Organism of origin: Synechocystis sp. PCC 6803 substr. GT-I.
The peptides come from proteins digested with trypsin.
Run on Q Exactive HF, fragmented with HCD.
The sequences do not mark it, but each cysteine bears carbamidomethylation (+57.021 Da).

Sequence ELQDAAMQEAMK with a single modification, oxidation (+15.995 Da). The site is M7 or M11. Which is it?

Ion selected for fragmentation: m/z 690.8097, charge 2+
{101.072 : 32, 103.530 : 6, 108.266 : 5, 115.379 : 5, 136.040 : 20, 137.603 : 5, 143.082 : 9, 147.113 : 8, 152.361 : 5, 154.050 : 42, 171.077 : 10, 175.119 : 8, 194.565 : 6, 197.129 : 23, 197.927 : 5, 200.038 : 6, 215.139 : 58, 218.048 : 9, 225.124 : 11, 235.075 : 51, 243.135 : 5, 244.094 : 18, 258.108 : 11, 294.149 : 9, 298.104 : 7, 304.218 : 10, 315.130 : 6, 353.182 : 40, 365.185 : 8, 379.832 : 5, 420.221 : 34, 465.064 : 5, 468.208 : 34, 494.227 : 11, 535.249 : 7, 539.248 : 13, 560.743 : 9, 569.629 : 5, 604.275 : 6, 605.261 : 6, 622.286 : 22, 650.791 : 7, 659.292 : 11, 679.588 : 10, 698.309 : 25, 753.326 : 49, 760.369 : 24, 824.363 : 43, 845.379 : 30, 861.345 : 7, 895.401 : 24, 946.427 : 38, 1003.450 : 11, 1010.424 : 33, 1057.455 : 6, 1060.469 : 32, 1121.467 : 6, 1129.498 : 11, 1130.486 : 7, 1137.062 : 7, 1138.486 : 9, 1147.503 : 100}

The assignment to M11 agrees with y2+ at 294.149, y4+ at 494.227 and y5+ at 622.286, while the assignment to M7 does not. The site is M11, that is, ELQDAAMQEAM(ox)K.

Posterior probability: 0.99
Fragment annotation:
- 101.072: imm(Q)
- 147.113: y1+
- 215.139: a2+
- 225.124: b2-H2O+
- 243.135: b2+
- 258.108: DAA internal
- 294.149: y2+
- 315.130: QDA internal
- 353.182: b3-H2O+
- 365.185: y3+
- 468.208: b4-H2O+
- 494.227: y4+
- 539.248: b5-H2O+
- 560.743: y10-H2O++
- 604.275: y5-H2O+
- 605.261: y5-NH3+
- 622.286: y5+
- 753.326: y6+
- 760.369: y7-CH4SO+
- 824.363: y7+
- 895.401: y8+
- 1010.424: y9+
- 1121.467: y10-NH3+
- 1138.486: y10+
Likely co-fragmented peptide: SM(ox)SGGTFYDSGTR, 2+, precursor 691.29. Ions: y1+ 175.119, b2+ 235.075, y4+ 420.221, y5+ 535.249, y6+ 698.309, y7+ 845.379, y8+ 946.427, y9+ 1003.450, y10+ 1060.469, y11+ 1147.503